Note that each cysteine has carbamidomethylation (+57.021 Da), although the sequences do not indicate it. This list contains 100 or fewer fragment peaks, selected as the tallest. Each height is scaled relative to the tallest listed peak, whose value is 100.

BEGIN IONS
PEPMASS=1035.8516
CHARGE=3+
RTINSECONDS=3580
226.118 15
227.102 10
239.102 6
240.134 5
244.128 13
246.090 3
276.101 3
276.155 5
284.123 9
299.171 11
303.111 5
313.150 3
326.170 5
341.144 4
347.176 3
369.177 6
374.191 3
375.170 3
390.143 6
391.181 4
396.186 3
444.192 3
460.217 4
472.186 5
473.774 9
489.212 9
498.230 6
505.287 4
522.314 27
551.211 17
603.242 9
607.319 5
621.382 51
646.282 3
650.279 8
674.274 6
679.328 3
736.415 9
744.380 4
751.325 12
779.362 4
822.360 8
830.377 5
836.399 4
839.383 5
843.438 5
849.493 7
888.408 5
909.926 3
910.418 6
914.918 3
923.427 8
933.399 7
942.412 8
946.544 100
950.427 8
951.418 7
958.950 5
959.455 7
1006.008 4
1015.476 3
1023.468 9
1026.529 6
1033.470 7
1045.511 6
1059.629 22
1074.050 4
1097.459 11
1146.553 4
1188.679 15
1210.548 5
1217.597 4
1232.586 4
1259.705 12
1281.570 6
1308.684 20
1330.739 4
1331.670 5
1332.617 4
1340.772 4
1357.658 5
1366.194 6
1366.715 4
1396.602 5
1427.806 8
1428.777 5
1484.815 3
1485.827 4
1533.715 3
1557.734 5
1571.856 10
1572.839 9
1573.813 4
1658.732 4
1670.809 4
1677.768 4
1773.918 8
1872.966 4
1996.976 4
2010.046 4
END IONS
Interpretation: VSGMNPSSVVHHVSDSGPAAELPLDVPHIR at M+1 (strong)
Chemical formula: C134H214N40O43S
Matched intensity: 62%
Species: Homo sapiens
Order not shown by the fragments: V1-G3, P6-V10, S14-D15, P27-R30
Peak assignments: {"522.31": "y4", "621.38": "y5 +V", "736.42": "y6 +D", "849.49": "y7 +L", "946.54": "y8 +P", "473.77": "y8++", "1059.63": "y9 +L", "1188.68": "y10 +E", "1259.71": "y11 +A", "1330.74": "y12 +A", "1427.81": "y13 +P", "1484.82": "y14 +G", "1571.86": "y15 +S", "1773.92": "y17 +SD", "1872.97": "y18 +V", "2010.05": "y19 +H", "1074.05": "y20++ +H", "1308.68": "y25++", "244.13": "b3 +VSG", "375.17": "b4 +M", "489.21": "b5 +N", "1232.59": "b12", "1331.67": "b13 +V", "1533.72": "b15 +SD", "1677.77": "b17 +SG", "839.38": "b17++", "923.43": "b19++ +PA", "958.95": "b20++ +A", "1023.47": "b21++ +E", "505.29": "y4-NH3", "226.12": "b3-H2O", "472.19": "b5-NH3", "830.38": "b17-H2O++", "914.92": "b19-NH3++", "950.43": "b20-NH3++", "347.18": "a4", "240.13": "PAA internal", "246.09": "MN internal", "276.10": "SGM internal", "303.11": "GMN internal", "313.15": "SGPA internal", "326.17": "PLD internal", "369.18": "PAAE internal", "374.19": "VHH internal", "390.14": "SGMN internal", "607.32": "PSSVVH internal", "959.46": "b20++ 13C", "1485.83": "y14 13C"}

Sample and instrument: The biological material was derived from Homo sapiens. Sample details: clinical group: rheumatoid arthritis; material: CD8+ T cells; treatment: tocilizumab; time: 4 months; method: LC-MS/MS Q Exactive. The proteins underwent trypsin digestion. The technique used to fragment the peptides was HCD.